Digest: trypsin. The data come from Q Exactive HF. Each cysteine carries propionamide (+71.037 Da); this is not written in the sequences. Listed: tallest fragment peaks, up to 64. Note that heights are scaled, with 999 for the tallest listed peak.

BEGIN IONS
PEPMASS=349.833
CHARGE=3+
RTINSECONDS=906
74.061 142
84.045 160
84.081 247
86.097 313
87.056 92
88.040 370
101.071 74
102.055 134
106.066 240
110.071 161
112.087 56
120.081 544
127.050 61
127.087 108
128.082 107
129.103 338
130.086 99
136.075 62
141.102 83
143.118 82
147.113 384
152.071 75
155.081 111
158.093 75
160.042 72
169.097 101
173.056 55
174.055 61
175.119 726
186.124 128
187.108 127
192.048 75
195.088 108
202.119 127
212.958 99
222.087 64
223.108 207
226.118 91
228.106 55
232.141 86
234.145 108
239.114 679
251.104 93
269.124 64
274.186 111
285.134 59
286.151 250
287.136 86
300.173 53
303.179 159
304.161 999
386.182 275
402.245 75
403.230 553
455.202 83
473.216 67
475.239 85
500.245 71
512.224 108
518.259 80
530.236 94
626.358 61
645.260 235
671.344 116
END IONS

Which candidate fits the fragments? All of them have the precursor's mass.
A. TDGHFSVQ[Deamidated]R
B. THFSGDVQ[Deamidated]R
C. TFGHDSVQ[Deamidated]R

Candidate B: THFSGDVQ[Deamidated]R. Number of matched b and y ions: 5 for A, 10 for B and 5 for C.

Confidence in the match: very high
Interpreted peaks: 304.161 [y2+], 175.119 [y1+], 239.114 [b2+], 403.230 [y3+], 120.081 [immonium F], 88.040 [immonium D], 386.182 [b3+], 286.151 [y2-H2O+], 645.260 [b6+], 110.071 [immonium H], 74.061 [a1+], 202.119 [y3++], 512.224 [b5-H2O+], 530.236 [b5+], 287.136 [y2-NH3+], 455.202 [b4-H2O+], 518.259 [y4+], 158.093 [y1-NH3+], 500.245 [y4-H2O+], 473.216 [b4+], 285.134 [internal-HF], 112.087 [immonium R-NH3], 228.106 [b4-H2O++], 173.056 [internal-GD]